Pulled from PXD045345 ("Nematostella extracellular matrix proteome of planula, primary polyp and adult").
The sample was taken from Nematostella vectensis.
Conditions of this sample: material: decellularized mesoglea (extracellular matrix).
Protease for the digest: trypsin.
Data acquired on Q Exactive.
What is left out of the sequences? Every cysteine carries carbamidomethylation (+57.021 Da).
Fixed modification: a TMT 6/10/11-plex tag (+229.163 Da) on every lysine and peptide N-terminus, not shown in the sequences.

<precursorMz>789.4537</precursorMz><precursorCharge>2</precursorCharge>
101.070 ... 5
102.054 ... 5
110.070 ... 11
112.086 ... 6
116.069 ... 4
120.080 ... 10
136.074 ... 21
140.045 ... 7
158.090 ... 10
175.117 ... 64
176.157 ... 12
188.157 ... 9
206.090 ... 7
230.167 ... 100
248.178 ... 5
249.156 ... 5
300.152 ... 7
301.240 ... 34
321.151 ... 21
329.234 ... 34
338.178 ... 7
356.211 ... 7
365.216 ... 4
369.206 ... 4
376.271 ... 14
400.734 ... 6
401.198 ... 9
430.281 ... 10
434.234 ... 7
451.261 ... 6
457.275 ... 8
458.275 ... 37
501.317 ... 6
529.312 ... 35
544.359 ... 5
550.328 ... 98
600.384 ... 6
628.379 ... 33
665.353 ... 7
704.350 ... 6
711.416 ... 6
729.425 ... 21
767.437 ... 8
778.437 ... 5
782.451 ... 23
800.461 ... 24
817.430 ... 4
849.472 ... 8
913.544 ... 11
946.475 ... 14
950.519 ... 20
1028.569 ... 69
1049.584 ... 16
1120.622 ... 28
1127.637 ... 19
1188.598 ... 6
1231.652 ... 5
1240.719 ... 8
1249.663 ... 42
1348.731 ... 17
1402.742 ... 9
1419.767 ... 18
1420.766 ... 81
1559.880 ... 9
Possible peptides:
#1 VEAVTALDVLYR | 99%
Mods: only the fixed ones
Error: -6.3 ppm
Explained intensity: 75%
Bonds covered: 11 of 11
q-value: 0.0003
Precursor neutral mass: 1576.893 Da
Fragment assignments: 230.167 is tag ion, 550.328 is y4, 1028.569 is b8, 175.117 is y1, 1249.663 is y11, 458.275 is b2, 529.312 is b3, 301.240 is a1, 329.234 is b1, 628.379 is b4, 1120.622 is y10, 800.461 is b6, 782.451 is b6-18, 136.074 is immonium Y, 321.151 is y2-17, 729.425 is b5, 950.519 is y8, 1127.637 is b9, 1049.584 is y9, 913.544 is b7, 430.281 is a2, 158.090 is y1-17, 401.198 is internal-EAVT, 849.472 is y7, 1240.719 is b10, 338.178 is y2, 434.234 is y3-17, 300.152 is internal-EAV, 665.353 is y5, 451.261 is y3, 501.317 is a3, 600.384 is a4, 711.416 is b5-18, 112.086 is immonium R-17, 1231.652 is y11-18, 102.054 is immonium E, 778.437 is y6